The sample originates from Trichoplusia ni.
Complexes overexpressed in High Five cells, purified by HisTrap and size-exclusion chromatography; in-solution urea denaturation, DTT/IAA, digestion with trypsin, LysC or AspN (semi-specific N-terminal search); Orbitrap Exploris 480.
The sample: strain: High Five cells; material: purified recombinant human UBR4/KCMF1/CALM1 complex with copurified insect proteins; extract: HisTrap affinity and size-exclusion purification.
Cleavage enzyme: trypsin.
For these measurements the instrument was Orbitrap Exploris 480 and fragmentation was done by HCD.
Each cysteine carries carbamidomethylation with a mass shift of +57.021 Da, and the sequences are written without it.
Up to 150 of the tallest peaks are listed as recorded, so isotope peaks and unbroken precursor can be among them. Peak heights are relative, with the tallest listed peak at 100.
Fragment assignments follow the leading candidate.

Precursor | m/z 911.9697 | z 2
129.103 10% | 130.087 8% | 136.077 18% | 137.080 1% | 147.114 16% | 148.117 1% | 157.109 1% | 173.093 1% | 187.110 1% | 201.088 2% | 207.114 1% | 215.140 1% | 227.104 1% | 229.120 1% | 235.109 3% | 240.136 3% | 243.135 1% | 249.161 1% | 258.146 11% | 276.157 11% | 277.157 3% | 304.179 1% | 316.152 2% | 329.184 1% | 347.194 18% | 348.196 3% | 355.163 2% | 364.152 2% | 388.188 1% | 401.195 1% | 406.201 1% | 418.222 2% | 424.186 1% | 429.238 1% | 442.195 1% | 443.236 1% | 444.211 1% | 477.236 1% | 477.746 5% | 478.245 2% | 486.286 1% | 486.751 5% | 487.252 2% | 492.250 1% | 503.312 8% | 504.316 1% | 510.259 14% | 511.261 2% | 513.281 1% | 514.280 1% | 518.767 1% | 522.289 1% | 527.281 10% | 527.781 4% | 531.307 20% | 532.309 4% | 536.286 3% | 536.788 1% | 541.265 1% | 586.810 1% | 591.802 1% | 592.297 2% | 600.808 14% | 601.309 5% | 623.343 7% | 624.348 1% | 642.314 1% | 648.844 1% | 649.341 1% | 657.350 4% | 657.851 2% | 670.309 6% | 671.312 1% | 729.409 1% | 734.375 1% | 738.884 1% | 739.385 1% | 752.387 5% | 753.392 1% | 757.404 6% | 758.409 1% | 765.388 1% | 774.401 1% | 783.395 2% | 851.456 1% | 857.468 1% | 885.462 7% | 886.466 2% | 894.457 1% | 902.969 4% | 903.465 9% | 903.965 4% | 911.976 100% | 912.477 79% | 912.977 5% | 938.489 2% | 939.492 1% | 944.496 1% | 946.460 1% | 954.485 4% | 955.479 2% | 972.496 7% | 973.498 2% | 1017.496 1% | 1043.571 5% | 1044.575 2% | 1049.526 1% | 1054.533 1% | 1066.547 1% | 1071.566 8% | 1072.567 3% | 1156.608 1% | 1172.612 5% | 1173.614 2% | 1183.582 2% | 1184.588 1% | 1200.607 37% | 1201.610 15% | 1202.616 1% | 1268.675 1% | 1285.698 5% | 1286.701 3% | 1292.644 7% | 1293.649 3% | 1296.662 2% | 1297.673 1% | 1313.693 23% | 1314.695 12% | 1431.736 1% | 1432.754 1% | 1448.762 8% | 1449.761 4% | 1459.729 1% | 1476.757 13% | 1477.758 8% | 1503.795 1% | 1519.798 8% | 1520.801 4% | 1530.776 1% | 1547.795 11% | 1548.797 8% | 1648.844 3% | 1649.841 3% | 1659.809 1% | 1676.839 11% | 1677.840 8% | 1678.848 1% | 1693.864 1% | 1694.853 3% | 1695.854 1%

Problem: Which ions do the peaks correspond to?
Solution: 147.114 -> y1 +K | 276.157 -> y2 +E | 347.194 -> y3 +A | 510.259 -> y4 +Y | 623.343 -> y5 +L | 752.387 -> y6 +E | 851.456 -> y7 +V | 938.489 -> y8 +S | 1066.547 -> y9 +Q | 1292.644 -> y11 +PE | 304.179 -> b2 +RF | 418.222 -> b3 +N | 531.307 -> b4 +I | 757.404 -> b6 +PE | 885.462 -> b7 +Q | 443.236 -> b7^2 | 972.496 -> b8 +S | 486.751 -> b8^2 | 1071.566 -> b9 +V | 536.286 -> b9^2 | 1200.607 -> b10 +E | 600.808 -> b10^2 | 1313.693 -> b11 +L | 657.350 -> b11^2 | 1476.757 -> b12 +Y | 738.884 -> b12^2 | 1547.795 -> b13 +A | 774.401 -> b13^2 | 1676.839 -> b14 +E | 129.103 -> y1-H2O | 130.087 -> y1-NH3 | 258.146 -> y2-H2O | 329.184 -> y3-H2O | 492.250 -> y4-H2O | 734.375 -> y6-H2O | 1049.526 -> y9-NH3 | 1648.844 -> y14-H2O | 401.195 -> b3-NH3 | 514.280 -> b4-NH3 | 954.485 -> b8-H2O | 477.746 -> b8-H2O^2 | 1054.533 -> b9-NH3 | 527.281 -> b9-H2O^2 | 1183.582 -> b10-NH3 | 591.802 -> b10-H2O^2 | 592.297 -> b10-NH3^2 | 1296.662 -> b11-NH3 | 1459.729 -> b12-NH3 | 1530.776 -> b13-NH3 | 765.388 -> b13-H2O^2 | 1659.809 -> b14-NH3 | 503.312 -> a4 | 729.409 -> a6 | 857.468 -> a7 | 944.496 -> a8 | 1043.571 -> a9 | 1172.612 -> a10 | 1285.698 -> a11 | 1448.762 -> a12 | 1519.798 -> a13 | 902.969 -> parent-H2O^2 | 903.465 -> parent-NH3^2 | 911.976 -> parent^2 | 173.093 -> internal AE-CO | 187.110 -> internal SV | 201.088 -> internal AE | 207.114 -> internal YA-CO | 215.140 -> internal EL-CO | 227.104 -> internal PE | 229.120 -> internal VE | 235.109 -> internal YA | 243.135 -> internal EL | 249.161 -> internal LY-CO | 277.157 -> internal LY | 316.152 -> internal SVE | 348.196 -> internal LYA | 355.163 -> internal PEQ | 364.152 -> internal YAE | 388.188 -> internal ELY-H2O | 406.201 -> internal ELY | 429.238 -> internal SVEL | 442.195 -> internal PEQS | 444.211 -> internal EQSV | 477.236 -> internal ELYA | 541.265 -> internal PEQSV | 670.309 -> internal PEQSVE | 136.077 -> imm Y | 137.080 -> imm Y iso1 | 148.117 -> y1 iso1 | 478.245 -> b8-H2O^2 iso1 | 487.252 -> b8^2 iso1 | 504.316 -> a4 iso1 | 511.261 -> y4 iso1 | 527.781 -> b9-H2O^2 iso1 | 532.309 -> b4 iso1 | 536.788 -> b9^2 iso1 | 601.309 -> b10^2 iso1 | 624.348 -> y5 iso1 | 657.851 -> b11^2 iso1 | 671.312 -> internal PEQSVE iso1 | 739.385 -> b12^2 iso1 | 753.392 -> y6 iso1 | 758.409 -> b6 iso1 | 886.466 -> b7 iso1 | 903.965 -> parent-NH3^2 iso1 | 912.477 -> parent^2 iso1 | 912.977 -> parent^2 iso2 | 939.492 -> y8 iso1 | 973.498 -> b8 iso1 | 1044.575 -> a9 iso1 | 1072.567 -> b9 iso1 | 1173.614 -> a10 iso1 | 1184.588 -> b10-NH3 iso1 | 1201.610 -> b10 iso1 | 1202.616 -> b10 iso2 | 1286.701 -> a11 iso1 | 1293.649 -> y11 iso1 | 1297.673 -> b11-NH3 iso1 | 1314.695 -> b11 iso1 | 1449.761 -> a12 iso1 | 1477.758 -> b12 iso1 | 1520.801 -> a13 iso1 | 1548.797 -> b13 iso1 | 1649.841 -> y14-H2O iso1 | 1677.840 -> b14 iso1 | 1678.848 -> b14 iso2

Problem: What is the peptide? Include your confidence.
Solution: RFNIPEQSVELYAEK (prob. 99%)

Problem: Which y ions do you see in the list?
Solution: y1, y2, y3, y4, y5, y6, y7, y8, y9 and y11.

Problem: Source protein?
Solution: 40S ribosomal protein S3 (LOC113506500, A0A7E5WWC3), residues 77 to 91 (not unique: other genes encoding it, 1).

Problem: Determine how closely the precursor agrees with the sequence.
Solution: The deviation from the calculated m/z of 911.9703 is -0.7 ppm.